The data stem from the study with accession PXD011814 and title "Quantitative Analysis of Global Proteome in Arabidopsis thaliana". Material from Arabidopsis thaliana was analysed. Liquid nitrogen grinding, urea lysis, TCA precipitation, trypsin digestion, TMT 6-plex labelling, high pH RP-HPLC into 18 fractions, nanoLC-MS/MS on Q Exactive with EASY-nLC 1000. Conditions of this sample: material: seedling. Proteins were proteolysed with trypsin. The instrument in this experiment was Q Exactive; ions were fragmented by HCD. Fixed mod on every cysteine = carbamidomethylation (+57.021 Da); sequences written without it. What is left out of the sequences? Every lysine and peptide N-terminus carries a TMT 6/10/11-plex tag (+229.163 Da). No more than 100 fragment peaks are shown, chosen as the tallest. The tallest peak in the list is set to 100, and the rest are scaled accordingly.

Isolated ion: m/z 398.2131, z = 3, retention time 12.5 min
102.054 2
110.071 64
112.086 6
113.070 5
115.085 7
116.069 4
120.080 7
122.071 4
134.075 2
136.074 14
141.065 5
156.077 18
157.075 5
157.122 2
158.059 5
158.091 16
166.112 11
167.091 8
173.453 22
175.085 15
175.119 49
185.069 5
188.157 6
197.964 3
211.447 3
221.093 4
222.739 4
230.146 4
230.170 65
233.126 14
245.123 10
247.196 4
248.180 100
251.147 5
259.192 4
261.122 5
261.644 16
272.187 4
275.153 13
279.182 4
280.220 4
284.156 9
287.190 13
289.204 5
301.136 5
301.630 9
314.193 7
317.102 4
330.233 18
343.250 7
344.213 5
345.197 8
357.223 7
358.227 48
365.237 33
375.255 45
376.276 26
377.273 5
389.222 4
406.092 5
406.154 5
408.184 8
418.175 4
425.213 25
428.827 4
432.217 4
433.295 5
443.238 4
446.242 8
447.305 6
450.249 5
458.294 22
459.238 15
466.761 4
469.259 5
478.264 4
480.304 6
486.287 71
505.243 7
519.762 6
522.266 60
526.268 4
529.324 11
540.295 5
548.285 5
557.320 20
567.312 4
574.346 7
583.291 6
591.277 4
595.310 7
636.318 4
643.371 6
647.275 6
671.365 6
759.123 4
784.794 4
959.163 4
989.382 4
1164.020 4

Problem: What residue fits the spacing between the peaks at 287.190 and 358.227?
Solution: Delta = 71.037; match: alanine (A) (residue mass 71.037).

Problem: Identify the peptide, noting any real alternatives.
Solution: GAQANPYSR (0.99)

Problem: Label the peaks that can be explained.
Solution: 112.09 = immonium R-NH3, 136.07 = immonium Y, 158.09 = y1-NH3, 175.12 = y1, 230.17 = intact tag, 245.12 = y2-NH3, 287.19 = b1, 330.23 = a2, 358.23 = b2, 408.18 = y3-NH3, 425.21 = y3, 458.29 = a3, 469.26 = b3-NH3, 486.29 = b3, 505.24 = y4-NH3, 522.27 = y4, 540.30 = b4-NH3, 557.32 = b4, 643.37 = a5, 671.37 = b5

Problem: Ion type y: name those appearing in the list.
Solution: y1, y3 and y4.

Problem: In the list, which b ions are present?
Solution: b1, b2, b3, b4 and b5.

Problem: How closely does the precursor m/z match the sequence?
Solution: Error -2.1 ppm vs. calculated m/z 398.2139.

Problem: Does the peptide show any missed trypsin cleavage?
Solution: No.